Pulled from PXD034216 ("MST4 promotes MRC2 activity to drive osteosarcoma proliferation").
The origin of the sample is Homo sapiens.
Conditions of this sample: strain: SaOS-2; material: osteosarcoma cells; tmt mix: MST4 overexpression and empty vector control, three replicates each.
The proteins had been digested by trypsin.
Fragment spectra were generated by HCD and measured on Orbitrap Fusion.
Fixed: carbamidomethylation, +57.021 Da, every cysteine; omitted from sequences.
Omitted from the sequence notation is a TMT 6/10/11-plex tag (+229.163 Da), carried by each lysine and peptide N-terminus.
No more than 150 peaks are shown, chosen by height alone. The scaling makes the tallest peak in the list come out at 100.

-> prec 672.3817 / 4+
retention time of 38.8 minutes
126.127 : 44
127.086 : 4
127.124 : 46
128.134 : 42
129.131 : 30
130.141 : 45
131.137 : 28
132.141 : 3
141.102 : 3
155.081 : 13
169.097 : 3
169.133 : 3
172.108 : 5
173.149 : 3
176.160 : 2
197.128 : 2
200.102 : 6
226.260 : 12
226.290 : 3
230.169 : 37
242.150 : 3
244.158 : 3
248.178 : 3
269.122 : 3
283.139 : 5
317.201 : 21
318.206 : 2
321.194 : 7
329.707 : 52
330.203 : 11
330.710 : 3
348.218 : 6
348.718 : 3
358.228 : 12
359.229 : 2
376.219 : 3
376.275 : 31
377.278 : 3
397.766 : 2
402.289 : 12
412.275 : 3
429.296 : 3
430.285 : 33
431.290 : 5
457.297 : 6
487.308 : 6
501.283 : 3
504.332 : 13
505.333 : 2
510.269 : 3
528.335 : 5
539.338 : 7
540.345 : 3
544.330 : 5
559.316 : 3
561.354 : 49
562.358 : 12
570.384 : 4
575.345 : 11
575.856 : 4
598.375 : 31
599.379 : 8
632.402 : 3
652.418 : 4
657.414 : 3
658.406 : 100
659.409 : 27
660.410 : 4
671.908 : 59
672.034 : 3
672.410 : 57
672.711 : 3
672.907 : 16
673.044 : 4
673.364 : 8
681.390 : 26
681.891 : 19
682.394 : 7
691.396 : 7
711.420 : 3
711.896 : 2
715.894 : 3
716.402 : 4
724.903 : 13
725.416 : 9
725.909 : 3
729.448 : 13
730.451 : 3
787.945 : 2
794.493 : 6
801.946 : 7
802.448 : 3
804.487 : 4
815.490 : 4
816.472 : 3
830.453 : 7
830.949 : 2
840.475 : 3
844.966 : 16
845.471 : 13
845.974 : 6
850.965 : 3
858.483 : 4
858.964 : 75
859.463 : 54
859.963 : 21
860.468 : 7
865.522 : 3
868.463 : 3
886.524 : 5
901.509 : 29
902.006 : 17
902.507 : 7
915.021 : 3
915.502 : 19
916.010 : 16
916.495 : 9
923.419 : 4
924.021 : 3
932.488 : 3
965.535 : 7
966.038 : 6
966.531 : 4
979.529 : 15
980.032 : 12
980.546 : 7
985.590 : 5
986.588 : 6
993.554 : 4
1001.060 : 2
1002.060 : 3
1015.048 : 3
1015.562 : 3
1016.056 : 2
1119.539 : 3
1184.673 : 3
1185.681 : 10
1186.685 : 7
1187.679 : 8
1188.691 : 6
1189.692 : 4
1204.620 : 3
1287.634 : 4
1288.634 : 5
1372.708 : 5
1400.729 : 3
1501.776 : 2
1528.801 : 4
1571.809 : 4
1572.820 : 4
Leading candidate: SLPAPVAQRPDSPGGGLQAPGQK
Conf.: 0.99
PTMs: only the fixed ones; Calculated monoisotopic mass: 2685.4968 Da; Explained intensity: 67%; Backbone bonds with an ion: 17 of 22
Fragment matches: 658.406 [y4]; 858.964 [b16²⁺]; 859.463 [b16²⁺ iso1]; 329.707 [y4²⁺]; 561.354 [y3]; 127.124 [reporter ion]; 130.141 [reporter ion]; 126.127 [reporter ion]; 128.134 [reporter ion]; 230.169 [whole tag]; 430.285 [b2]; 376.275 [y1]; 598.375 [b4]; 129.131 [reporter ion]; 131.137 [reporter ion]; 659.409 [y4 iso1]; 681.390 [b11²⁺]; 859.963 [b16²⁺ iso2]; 317.201 [b1]; 915.502 [b17²⁺]; 681.891 [b11²⁺ iso1]; 916.010 [b17²⁺ iso1]; 979.529 [b18²⁺]; 504.332 [y2]; 729.448 [y5]; 724.903 [b12²⁺]; 155.081 [internal-PG]; 562.358 [y3 iso1]; 980.032 [b18²⁺ iso1]; 402.289 [a2]; 575.345 [b9²⁺]; 599.379 [b4 iso1]; 830.453 [b15²⁺]; 321.194 [y4-NH3²⁺]; 860.468 [b16²⁺ iso3]; 801.946 [b14²⁺]; 682.394 [b11²⁺ iso2]; 200.102 [internal-AQ]; 794.493 [b6]; 487.308 [y2-NH3]; 431.290 [b2 iso1]; 544.330 [y3-NH3]; 172.108 [internal-AQ-CO]; 283.139 [internal-PGQ]; 660.410 [y4 iso2]; 716.402 [b12-NH3²⁺]; 127.086 [internal-PG-CO]; 715.894 [b12-H2O²⁺]; 169.133 [internal-PV-CO]; 510.269 [internal-PGGGLQ]; 730.451 [y5 iso1]; 269.122 [internal-PGGG]; 377.278 [y1 iso1]; 132.141 [reporter ion iso1]; 244.158 [y2-NH3²⁺]; 242.150 [internal-LQ]; 169.097 [internal-PA]; 840.475 [y6-NH3]; 865.522 [b7]; 141.102 [internal-PA-CO]; 412.275 [b2-H2O]; 1015.048 [b19²⁺]; 802.448 [b14²⁺ iso1]; 197.128 [internal-PV]; 830.949 [b15²⁺ iso1]; 505.333 [y2 iso1]; 318.206 [b1 iso1]